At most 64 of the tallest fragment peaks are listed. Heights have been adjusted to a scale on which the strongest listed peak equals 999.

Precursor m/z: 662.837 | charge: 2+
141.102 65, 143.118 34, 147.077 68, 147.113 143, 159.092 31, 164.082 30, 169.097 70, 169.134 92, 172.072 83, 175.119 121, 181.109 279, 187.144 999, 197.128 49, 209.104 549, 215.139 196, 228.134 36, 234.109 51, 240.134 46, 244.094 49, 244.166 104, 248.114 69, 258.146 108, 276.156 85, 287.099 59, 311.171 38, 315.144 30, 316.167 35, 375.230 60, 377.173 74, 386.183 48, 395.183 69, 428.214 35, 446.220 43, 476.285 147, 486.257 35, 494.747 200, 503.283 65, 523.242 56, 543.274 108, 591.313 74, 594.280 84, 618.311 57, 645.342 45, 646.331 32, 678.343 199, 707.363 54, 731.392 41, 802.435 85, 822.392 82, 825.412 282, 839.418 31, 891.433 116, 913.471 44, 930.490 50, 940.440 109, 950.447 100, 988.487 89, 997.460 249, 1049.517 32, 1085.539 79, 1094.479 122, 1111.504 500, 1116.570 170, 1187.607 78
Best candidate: HAWQALDQVEK (confidence 0.99)
Backbone bonds with an ion: 10 of 10; Residues the ladder does not order: none
Peak identities: 147.113 [y1], 159.092 [W immonium], 181.109 [a2], 209.104 [b2], 258.146 [y2-H2O], 276.156 [y2], 377.173 [b3-H2O], 386.183 [int(AWQ)], 395.183 [b3], 428.214 [int(QALD)], 486.257 [y4-NH3], 503.283 [y4], 523.242 [b4], 594.280 [b5], 618.311 [y5], 707.363 [b6], 731.392 [y6], 802.435 [y7], 822.392 [b7], 913.471 [y8-NH3], 930.490 [y8], 950.447 [b8], 1049.517 [b9], 1116.570 [y9], 1187.607 [y10]
Another precursor seems to contribute: TLNGDFSDTTVR (2+, m/z 663.33): 175.119 [y1], 215.139 [b2], 476.285 [y4], 591.313 [y5], 678.343 [y6], 825.412 [y7], 940.440 [y8], 997.460 [y9], 1111.504 [y10]

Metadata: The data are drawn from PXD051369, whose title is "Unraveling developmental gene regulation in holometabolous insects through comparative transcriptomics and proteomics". The sample was prepared from Bombyx mori. Protein cleavage by trypsin. MS/MS on Orbitrap Exploris 480, fragmentation by HCD.